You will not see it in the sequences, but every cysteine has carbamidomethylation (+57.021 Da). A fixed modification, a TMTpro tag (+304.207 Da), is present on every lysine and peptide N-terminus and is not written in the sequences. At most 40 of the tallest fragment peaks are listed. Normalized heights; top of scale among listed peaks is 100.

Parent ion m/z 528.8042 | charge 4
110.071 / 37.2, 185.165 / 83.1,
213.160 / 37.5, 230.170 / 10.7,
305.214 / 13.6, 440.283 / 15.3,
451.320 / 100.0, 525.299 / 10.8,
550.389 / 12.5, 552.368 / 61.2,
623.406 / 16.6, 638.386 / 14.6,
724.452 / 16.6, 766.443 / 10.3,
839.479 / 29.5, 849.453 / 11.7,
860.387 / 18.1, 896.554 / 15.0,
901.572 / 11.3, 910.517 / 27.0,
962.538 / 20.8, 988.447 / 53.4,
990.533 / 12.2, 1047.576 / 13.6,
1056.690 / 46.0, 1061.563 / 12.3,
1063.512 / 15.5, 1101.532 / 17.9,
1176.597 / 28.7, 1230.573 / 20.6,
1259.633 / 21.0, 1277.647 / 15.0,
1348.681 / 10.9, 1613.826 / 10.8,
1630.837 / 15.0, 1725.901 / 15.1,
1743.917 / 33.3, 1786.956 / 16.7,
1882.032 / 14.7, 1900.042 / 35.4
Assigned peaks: y(1) +K 451.320; y(2) +T 552.368; y(3) +A 623.406; y(4) +T 724.452; y(5) +D 839.479; y(6) +A 910.517; y(7) +H 1047.576; immonium H 110.071; whole tag 305.214
Proposed peptide: IVIGYQSHADTATK [99%]
Modifications: only the fixed ones
Precursor mass error: +0.2 ppm
Share of listed intensity explained: 32%
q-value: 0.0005
From protein: Eukaryotic translation initiation factor 4E (Eif4e, P63074)
Location: 193-206
Precursor neutral mass: 2111.188 Da

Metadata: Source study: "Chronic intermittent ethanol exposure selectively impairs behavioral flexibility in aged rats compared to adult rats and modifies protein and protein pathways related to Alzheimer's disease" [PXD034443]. The sample is from Rattus norvegicus. Sample details: material: hippocampus; time: young adult (8 weeks old at start); tmt mix: ethanol gavage and water gavage rats; fraction: 13. enzyme=trypsin. Analysis was carried out on Q Exactive HF.